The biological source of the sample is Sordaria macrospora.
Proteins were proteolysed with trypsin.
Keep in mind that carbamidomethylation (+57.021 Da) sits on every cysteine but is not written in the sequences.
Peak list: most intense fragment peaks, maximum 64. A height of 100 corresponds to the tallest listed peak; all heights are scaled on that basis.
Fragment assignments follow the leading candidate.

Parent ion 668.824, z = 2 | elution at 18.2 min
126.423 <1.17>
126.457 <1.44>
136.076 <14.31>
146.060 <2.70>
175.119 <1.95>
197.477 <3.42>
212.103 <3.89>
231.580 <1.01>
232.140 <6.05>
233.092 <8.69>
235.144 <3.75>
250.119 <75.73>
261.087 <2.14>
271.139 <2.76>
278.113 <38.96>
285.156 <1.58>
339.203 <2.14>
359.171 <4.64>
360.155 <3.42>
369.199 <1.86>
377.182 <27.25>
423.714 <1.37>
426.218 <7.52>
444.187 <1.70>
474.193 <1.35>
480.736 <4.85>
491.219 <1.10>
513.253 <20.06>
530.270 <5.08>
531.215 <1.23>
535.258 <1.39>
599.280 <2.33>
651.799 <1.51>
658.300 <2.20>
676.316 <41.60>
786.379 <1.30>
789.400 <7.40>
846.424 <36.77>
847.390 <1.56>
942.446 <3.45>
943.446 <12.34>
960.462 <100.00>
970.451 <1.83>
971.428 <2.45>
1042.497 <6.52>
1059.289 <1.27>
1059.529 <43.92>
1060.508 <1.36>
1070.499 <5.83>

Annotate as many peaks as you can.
{"Y immonium": 136.076, "y1+": 175.119, "y2+": 232.140, "a2+": 250.119, "b2-NH3+": 261.087, "internal VNG": 271.139, "b2+": 278.113, "internal NGL": 285.156, "b3-H2O+": 359.171, "b3-NH3+": 360.155, "y3+": 369.199, "b3+": 377.182, "y8++": 423.714, "y4+": 426.218, "b4-NH3+": 474.193, "y9++": 480.736, "b4+": 491.219, "y5+": 513.253, "y10++": 530.270, "b5-NH3+": 531.215, "y6-H2O+": 658.300, "y6+": 676.316, "y7+": 789.400, "y8+": 846.424, "y9-H2O+": 942.446, "y9-NH3+": 943.446, "y9+": 960.462, "y10-NH3+": 1042.497, "y10+": 1059.529}

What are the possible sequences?
NYVNGLYSGHGR, firm, 99%

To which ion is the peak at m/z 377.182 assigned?
At m/z 377.182: b3+, corresponding to the first 3 residues (NYV), charge 1+.

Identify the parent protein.
Glucose-methanol-choline oxidoreductase N-terminal domain-containing protein (SMACR_05626, A0A8S8ZNN4), residues 180 to 191.